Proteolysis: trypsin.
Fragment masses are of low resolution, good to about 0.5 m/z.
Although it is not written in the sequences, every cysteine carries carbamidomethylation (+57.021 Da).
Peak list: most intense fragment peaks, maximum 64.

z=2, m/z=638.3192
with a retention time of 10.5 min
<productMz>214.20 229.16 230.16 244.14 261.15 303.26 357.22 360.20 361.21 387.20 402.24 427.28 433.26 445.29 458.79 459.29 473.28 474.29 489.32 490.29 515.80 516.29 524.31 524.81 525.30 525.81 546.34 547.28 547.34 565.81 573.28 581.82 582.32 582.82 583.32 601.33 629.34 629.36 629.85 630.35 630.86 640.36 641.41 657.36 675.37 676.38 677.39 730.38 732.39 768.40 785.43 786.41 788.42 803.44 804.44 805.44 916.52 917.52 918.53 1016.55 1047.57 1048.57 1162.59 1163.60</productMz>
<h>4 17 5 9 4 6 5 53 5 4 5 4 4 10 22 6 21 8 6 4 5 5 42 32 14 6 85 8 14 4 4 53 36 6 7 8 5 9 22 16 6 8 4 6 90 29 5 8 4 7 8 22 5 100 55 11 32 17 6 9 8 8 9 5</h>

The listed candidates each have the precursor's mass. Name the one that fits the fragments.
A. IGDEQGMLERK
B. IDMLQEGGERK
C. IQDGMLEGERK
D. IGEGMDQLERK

The answer is IDMLQEGGERK, option B.

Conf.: near certain
Marked peaks: 229.16 (b2); 303.26 (y2); 360.20 (b3); 361.21 (b3 M+1); 402.24 (y7(2+)); 445.29 (a4); 458.79 (y8(2+)); 473.28 (b4); 474.29 (b4 M+1); 489.32 (y4); 524.31 (y9(2+)); 546.34 (y5); 547.28 (y5 M+1); 581.82 (y10(2+)); 601.33 (b5); 629.36 (parent-18(2+)); 657.36 (y6-18); 675.37 (y6); 676.38 (y6 M+1); 730.38 (b6); 785.43 (y7-18); 786.41 (y7-17); 803.44 (y7); 804.44 (y7 M+1); 916.52 (y8); 917.52 (y8 M+1); 1047.57 (y9); 1162.59 (y10); 1163.60 (y10 M+1)